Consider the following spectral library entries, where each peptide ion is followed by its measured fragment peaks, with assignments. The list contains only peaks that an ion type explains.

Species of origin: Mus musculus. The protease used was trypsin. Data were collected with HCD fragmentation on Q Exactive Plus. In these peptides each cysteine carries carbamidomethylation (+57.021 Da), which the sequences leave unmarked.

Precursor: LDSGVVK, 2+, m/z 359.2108
72.081 / 14 "imm V"
84.081 / 4 "imm K-17"
86.097 / 100 "imm L/I"
129.102 / 8 "y1-18"
130.086 / 4 "y1-17"
147.112 / 8 "y1"
157.097 / 1 "internal GV"
201.123 / 10 "a2"
228.169 / 2 "y2-18"
229.118 / 7 "b2"
242.077 / 3 "internal DSG-18"
244.129 / 9 "internal SGV"
246.181 / 13 "y2"
260.087 / 4 "internal DSG"
343.198 / 2 "internal SGVV"
345.249 / 1 "y3"
402.270 / 3 "y4"
489.302 / 17 "y5"
586.317 / 4 "y6-18"
604.328 / 20 "y6"
P(correct): 99%

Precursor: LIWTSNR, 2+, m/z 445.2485
74.061 / 3 "imm T"
86.097 / 100 "imm L/I"
87.056 / 4 "imm N"
112.087 / 2 "imm R-17"
158.092 / 3 "y1-17"
159.091 / 21 "imm W"
175.119 / 11 "y1"
199.180 / 51 "a2"
227.175 / 7 "b2"
272.132 / 1 "y2-17"
289.162 / 1 "y2"
323.651 / 9 "y5-17^2+"
359.167 / 3 "y3-17"
376.194 / 7 "y3"
380.196 / 2 "y6-17^2+"
460.216 / 1 "y4-17"
477.241 / 23 "y4"
645.312 / 4 "y5-18"
646.291 / 4 "y5-17"
663.320 / 63 "y5"
759.378 / 1 "y6-17"
776.405 / 2 "y6"
P(correct): 99%

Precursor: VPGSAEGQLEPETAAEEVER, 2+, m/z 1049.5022
175.119 / 18 "y1"
242.113 / 6 "internal PGS"
412.218 / 4 "b5"
442.193 / 9 "internal PGSAE"
532.268 / 6 "y4"
726.341 / 8 "b8"
803.397 / 5 "y7"
968.465 / 10 "b10"
999.971 / 8 "y19^2+"
1130.528 / 100 "y10"
1259.574 / 42 "y11"
1372.660 / 29 "y12"
1557.744 / 25 "y14"
1686.780 / 7 "y15"
1901.865 / 6 "y18"
P(correct): 99%

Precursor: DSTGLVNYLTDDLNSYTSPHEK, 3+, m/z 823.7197
175.071 / 17 "a2"
185.055 / 8 "b2-18"
201.123 / 17 "internal DL-28"
203.066 / 19 "b2"
214.118 / 31 "internal VN"
215.139 / 8 "internal LT"
228.133 / 8 "internal LN"
229.118 / 9 "internal DL"
235.120 / 15 "internal PH"
249.160 / 13 "internal YL-28"
250.118 / 31 "internal NY-28"
254.150 / 8 "internal TGL-18"
258.144 / 9 "y2-18"
267.108 / 7 "internal HE"
272.159 / 20 "internal TGL"
276.156 / 9 "y2"
277.155 / 9 "internal YL"
278.113 / 31 "internal NY"
286.103 / 32 "b3-18"
286.139 / 15 "internal TSP"
332.108 / 17 "internal TDD"
343.124 / 48 "b4-18"
361.134 / 26 "b4"
364.161 / 8 "internal PHE"
377.181 / 27 "internal VNY"
391.197 / 32 "internal NYL"
413.213 / 22 "y3"
445.192 / 16 "internal LTDD"
446.222 / 21 "a5"
456.207 / 17 "b5-18"
474.220 / 36 "b5"
490.267 / 7 "internal LVNY"
492.254 / 13 "y4-18"
510.266 / 100 "y4"
573.291 / 11 "b6"
597.298 / 39 "y5"
698.346 / 63 "y6"
745.333 / 8 "y13-17^2+"
753.838 / 7 "y13^2+"
754.342 / 7 "y13^2+ isotope"
801.381 / 7 "y14-18^2+"
810.384 / 10 "y14^2+"
850.391 / 9 "b8"
861.408 / 42 "y7"
931.423 / 7 "y8-17"
948.439 / 62 "y8"
998.477 / 8 "y17^2+"
1044.479 / 8 "y9-18"
1045.461 / 22 "y9-17"
1062.484 / 73 "y9"
1158.551 / 6 "y10-17"
1175.564 / 26 "y10"
1290.598 / 28 "y11"
1387.625 / 8 "y12-18"
1388.622 / 8 "y12-18 isotope"
1405.624 / 39 "y12"
1488.656 / 8 "y13-18"
1506.670 / 79 "y13"
1619.748 / 28 "y14"
1782.821 / 7 "y15"
P(correct): 99%

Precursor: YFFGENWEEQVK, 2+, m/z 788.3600
120.081 / 89 "imm F"
129.102 / 12 "y1-18"
130.086 / 11 "y1-17"
136.076 / 96 "imm Y"
147.113 / 13 "y1"
159.091 / 7 "imm W"
187.070 / 4 "internal GE"
205.097 / 9 "internal FG"
228.133 / 3 "internal QV"
244.091 / 4 "internal EN"
246.180 / 6 "y2"
258.107 / 4 "internal EQ"
267.148 / 10 "internal FF-28"
283.144 / 100 "a2"
295.141 / 3 "internal FF"
311.139 / 30 "b2"
334.137 / 4 "internal FGE"
356.228 / 5 "y3-18"
357.211 / 6 "y3-17"
369.138 / 3 "internal EEQ-18"
374.240 / 7 "y3"
387.150 / 4 "internal EEQ"
448.178 / 3 "internal FGEN"
485.268 / 6 "y4-18"
503.282 / 17 "y4"
559.211 / 3 "internal ENWE"
573.231 / 3 "internal WEEQ"
614.309 / 3 "y5-18"
624.777 / 4 "y10-17^2+"
632.323 / 16 "y5"
818.402 / 13 "y6"
932.447 / 17 "y7"
1061.487 / 6 "y8"
1101.482 / 4 "y9-17"
1118.510 / 33 "y9"
1248.543 / 3 "y10-17"
1265.579 / 30 "y10"
P(correct): 99%